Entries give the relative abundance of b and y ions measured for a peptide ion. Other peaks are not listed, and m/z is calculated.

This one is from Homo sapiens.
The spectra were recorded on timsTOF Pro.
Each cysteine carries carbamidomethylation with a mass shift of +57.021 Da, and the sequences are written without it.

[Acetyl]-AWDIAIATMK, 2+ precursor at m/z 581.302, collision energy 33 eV
278.153	28	y2+
300.134	20	b2+
379.201	26	y3+
415.161	50	b3+
450.238	41	y4+
528.245	16	b4+
563.322	31	y5+
599.282	28	b5+
634.359	100	y6+
747.443	40	y7+
783.404	4	b7+
862.470	33	y8+
1048.550	11	y9+

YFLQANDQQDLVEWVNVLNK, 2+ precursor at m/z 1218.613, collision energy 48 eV
374.240	67	y3+
473.308	56	y4+
587.351	43	y5+
686.420	69	y6+
737.362	31	b6+
872.499	55	y7+
980.447	100	b8+
1001.541	47	y8+

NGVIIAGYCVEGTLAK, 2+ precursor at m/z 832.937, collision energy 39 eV
271.140	26	b3+
489.303	27	y5+
568.345	100	b6+
618.346	75	y6+
717.414	51	y7+
877.445	25	y8+
1097.530	11	y10+
1168.567	24	y11+
1281.651	57	y12+

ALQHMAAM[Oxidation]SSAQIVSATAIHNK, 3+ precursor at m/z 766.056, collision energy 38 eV
261.156	8	y2+
398.215	56	y3+
435.702	28	b8++
450.246	14	b4+
470.764	16	y9++
479.218	25	b9++
511.299	29	y4+
522.734	22	b10++
527.306	13	y10++
558.252	22	b11++
581.286	23	b5+
582.336	23	y5+
591.336	16	y11++
622.282	23	b12++
626.854	4	y12++
652.324	25	b6+
678.824	24	b13++
683.383	32	y6+
723.361	36	b7+
754.421	30	y7+
822.922	15	y16++
841.453	100	y8+
870.396	15	b8+
923.961	13	y18++
940.521	62	y9+
957.428	17	b9+
992.491	23	y19++
1018.506	22	b20++
1044.460	3	b10+
1053.605	9	y10+
1115.497	17	b11+
1181.664	13	y11+
1243.556	13	b12+
1252.701	9	y12+
1356.640	7	b13+